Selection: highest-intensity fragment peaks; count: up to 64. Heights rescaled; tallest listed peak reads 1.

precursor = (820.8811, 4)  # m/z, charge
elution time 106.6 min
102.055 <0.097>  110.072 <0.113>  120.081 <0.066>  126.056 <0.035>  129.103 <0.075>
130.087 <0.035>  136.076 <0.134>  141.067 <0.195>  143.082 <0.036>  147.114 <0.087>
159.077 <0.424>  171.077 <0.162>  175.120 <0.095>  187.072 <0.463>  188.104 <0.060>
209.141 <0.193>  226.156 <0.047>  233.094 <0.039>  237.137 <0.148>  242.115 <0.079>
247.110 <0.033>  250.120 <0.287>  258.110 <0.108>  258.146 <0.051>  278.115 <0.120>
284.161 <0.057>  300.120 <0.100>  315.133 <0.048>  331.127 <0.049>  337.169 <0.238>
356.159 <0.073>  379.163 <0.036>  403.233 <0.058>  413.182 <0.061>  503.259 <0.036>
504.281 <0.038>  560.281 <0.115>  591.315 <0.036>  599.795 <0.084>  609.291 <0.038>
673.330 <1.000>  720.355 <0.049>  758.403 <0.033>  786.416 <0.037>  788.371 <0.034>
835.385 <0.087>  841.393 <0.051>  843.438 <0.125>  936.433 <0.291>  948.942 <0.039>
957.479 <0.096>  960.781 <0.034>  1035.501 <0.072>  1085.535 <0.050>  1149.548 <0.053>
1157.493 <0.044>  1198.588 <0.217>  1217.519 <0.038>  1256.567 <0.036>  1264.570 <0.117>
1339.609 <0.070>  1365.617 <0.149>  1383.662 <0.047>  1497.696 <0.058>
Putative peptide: GEAGSP[+15.9949]GIAGPKGEDGKDGSP[+15.9949]GEP[+15.9949]GANGLP[+15.9949]GAAGER (35%); alternatively something unlisted (65%)
Measured neutral mass: 3279.495 Da
Marked peaks: 175.12 y1, 503.26 y5, 560.28 y6, 673.33 y7, 337.17 y7++, 786.42 y8, 843.44 y9, 957.48 y10, 1085.54 y12, 1198.59 y13, 599.80 y13++, 1497.70 y16, 1383.66 y30++, 187.07 b2, 258.11 b3, 315.13 b4, 1339.61 b15, 948.94 b21++, 159.08 a2, 143.08 int. AA, 171.08 int. P[+15.9949]G, 226.16 int. PK, 242.12 int. P[+15.9949]GA, 284.16 int. P[+15.9949]GI, 300.12 int. P[+15.9949]GE, 356.16 int. P[+15.9949]GAN, 413.18 int. P[+15.9949]GANG, 102.06 immonium E

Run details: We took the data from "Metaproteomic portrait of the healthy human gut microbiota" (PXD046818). Proteins were subjected to digestion with trypsin. These are HCD spectra acquired on orbitrap.